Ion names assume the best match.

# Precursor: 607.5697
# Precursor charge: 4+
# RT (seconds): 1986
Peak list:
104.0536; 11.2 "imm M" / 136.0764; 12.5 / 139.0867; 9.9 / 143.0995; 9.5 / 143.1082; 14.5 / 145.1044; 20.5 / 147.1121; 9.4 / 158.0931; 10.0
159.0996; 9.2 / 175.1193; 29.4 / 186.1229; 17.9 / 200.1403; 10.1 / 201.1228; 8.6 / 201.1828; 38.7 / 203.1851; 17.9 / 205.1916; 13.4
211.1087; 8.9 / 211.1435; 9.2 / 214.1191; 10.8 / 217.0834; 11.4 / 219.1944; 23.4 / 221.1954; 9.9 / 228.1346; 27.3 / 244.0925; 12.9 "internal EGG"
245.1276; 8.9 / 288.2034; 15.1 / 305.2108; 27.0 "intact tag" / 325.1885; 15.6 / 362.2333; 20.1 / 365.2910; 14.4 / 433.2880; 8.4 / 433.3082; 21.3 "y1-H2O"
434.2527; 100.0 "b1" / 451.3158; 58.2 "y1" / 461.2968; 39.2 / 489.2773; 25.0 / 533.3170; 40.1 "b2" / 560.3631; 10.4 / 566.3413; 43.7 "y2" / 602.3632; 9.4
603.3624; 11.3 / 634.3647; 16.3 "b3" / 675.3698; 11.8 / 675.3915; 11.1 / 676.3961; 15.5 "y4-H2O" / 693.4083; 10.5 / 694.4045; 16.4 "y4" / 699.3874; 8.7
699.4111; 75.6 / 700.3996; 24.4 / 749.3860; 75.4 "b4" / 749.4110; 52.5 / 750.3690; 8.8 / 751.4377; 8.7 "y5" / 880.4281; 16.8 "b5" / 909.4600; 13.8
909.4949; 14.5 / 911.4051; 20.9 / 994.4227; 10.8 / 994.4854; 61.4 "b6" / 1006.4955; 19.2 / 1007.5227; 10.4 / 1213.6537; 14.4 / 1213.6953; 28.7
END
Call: [+304.2054]-EVTDMNLNVINEGGADK[+304.2054], 0.99
Modified residues: an iTRAQ 8-plex tag on the N-terminus and an iTRAQ 8-plex tag on K17
Molecular formula: C88[13C]14H171N27[15N]2O36S
Calculated monoisotopic mass: 2426.2573 Da
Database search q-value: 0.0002
Protein: PH domain-containing protein (NIBAN2, A0ABI7ZUD5)
Protein positions: 403-419
Taxon: Felis catus
Stretches of unproven order: L7-E12, G14-A15

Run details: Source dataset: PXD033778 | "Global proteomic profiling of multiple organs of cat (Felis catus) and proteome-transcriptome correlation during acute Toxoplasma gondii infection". The sample was prepared from Felis catus. Recorded for this sample: time: 7 days post-infection. Proteolytic enzyme: trypsin. The experiment used TripleTOF 5600 as its mass spectrometer.